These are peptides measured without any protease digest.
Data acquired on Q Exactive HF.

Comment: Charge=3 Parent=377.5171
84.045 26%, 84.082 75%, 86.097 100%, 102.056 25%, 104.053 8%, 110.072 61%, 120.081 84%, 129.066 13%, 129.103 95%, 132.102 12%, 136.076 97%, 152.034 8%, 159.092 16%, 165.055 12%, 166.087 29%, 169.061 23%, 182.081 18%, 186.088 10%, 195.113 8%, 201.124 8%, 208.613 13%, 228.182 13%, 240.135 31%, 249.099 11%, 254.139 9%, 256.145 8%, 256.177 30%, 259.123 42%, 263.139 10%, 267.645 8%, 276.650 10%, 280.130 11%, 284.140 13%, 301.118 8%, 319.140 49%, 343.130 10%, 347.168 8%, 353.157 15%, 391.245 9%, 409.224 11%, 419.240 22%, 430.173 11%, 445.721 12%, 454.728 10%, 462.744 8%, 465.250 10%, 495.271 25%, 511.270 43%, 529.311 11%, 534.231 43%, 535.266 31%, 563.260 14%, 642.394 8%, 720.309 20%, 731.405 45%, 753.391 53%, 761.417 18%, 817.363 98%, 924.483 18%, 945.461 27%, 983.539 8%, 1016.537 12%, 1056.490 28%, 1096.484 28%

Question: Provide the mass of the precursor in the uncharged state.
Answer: Evaluating 3 × (m/z − 1.00728) gives 1129.529 Da.

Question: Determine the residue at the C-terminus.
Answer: The residue is tyrosine (Y).

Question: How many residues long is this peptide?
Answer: The peptide is 9 residues long.

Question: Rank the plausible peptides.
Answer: GQKPWSQHY
Posterior probability: 0.99
Lower-ranked matches: none

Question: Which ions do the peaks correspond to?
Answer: 182.08 is y1+ | 319.14 is y2+ | 534.23 is y4+ | 720.31 is y5+ | 817.36 is y6+ | 945.46 is y7+ | 186.09 is b2+ | 430.17 is y3-NH3+ | 1056.49 is y8-NH3+ | 169.06 is b2-NH3+ | 353.16 is internal-SQH | 84.05 is immonium Q-NH3 | 84.08 is immonium K-NH3 | 110.07 is immonium H | 136.08 is immonium Y | 159.09 is immonium W

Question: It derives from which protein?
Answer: Heterogeneous nuclear ribonucleoprotein U (HNRNPU, Q00839), residues 812 to 820.

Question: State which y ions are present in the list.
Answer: y1, y2, y4, y5, y6 and y7.

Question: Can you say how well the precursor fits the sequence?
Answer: Theoretical m/z 377.5174; mass error -0.9 ppm.

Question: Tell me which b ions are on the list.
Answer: b2.